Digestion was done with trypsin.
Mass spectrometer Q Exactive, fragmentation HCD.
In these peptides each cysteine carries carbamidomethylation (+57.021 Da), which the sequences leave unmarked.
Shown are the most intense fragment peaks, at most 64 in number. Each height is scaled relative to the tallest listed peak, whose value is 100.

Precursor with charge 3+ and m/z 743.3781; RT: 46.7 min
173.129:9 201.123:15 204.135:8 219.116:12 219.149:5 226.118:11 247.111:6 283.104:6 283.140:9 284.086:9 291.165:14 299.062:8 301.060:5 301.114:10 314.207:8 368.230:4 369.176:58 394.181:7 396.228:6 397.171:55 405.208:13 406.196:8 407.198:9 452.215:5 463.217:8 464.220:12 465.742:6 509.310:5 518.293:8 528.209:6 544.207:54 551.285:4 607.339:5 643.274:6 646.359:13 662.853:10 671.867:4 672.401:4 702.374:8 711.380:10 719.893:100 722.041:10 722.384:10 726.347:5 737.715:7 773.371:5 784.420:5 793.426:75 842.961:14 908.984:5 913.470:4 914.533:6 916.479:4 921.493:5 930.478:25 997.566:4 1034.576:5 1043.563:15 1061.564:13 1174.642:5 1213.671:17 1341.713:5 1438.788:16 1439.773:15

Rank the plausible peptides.
(pyro)-QGDIM(ox)VFPQGLLHFQINSGK [confident]

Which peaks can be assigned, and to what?
719.893 [y13++], 793.426 [y7], 369.176 [a4], 397.171 [b4], 544.207 [b5], 930.478 [y8], 1213.671 [y11], 1438.788 [y13], 1043.563 [y9], 842.961 [y15++], 291.165 [y3], 646.359 [y6], 405.208 [y4], 219.116 [internal-M(ox)V-CO], 226.118 [internal-PQ], 711.380 [y13-NH3++], 662.853 [y12-NH3++], 722.041 [precursor-CH4SO+++], 284.086 [b3], 283.140 [internal-PQG], 518.293 [y5], 204.135 [y2], 394.181 [internal-M(ox)VF], 643.274 [b6], 465.742 [y8++], 247.111 [internal-M(ox)V], 607.339 [y11++], 784.420 [y14-H2O++], 1341.713 [y12], 509.310 [internal-PQGLL], 726.347 [b7-CH4SO], 916.479 [y16++]

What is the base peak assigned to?
For m/z 719.893, the assignment is y13++: the last 13 residues (PQGLLHFQINSGK), charge 2+.

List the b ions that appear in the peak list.
b3, b4, b5 and b6.